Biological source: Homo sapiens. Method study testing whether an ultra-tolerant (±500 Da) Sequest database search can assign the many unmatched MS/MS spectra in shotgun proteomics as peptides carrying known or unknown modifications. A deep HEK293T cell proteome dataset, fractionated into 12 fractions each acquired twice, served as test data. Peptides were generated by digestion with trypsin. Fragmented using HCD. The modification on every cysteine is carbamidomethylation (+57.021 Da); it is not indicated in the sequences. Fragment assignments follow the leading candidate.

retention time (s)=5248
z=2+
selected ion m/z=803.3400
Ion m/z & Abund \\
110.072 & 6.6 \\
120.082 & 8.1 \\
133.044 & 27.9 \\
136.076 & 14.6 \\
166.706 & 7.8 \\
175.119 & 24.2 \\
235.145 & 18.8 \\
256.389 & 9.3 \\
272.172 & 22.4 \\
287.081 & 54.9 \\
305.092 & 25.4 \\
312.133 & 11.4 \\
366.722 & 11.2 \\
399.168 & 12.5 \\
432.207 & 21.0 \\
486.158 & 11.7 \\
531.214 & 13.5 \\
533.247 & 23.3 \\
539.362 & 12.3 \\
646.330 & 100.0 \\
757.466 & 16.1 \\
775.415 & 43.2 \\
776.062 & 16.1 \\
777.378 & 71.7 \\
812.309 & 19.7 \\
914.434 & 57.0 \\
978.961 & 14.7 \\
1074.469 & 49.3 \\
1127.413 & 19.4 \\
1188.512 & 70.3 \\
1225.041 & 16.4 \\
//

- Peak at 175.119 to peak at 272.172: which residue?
  The gap equals 97.053 and corresponds to proline (P), which has a residue mass of 97.053.

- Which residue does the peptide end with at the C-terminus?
  R, that is, arginine.

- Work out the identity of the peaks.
  Imm-H	110.072
Imm-C(cam)	133.044
y1	175.119
y2	272.172
b3-H2O	287.081
b3	305.092
y3	432.207
y4	533.247
y5	646.330
y6	777.378
y7	914.434
y8	1074.469
y9	1188.512

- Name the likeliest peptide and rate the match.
  GSCLNCHMLTCPR
Assignment confidence: 99%
Close rivals: nothing close

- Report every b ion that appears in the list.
  b3.

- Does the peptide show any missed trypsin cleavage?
  Zero.

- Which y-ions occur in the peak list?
  y1, y2, y3, y4, y5, y6, y7, y8 and y9.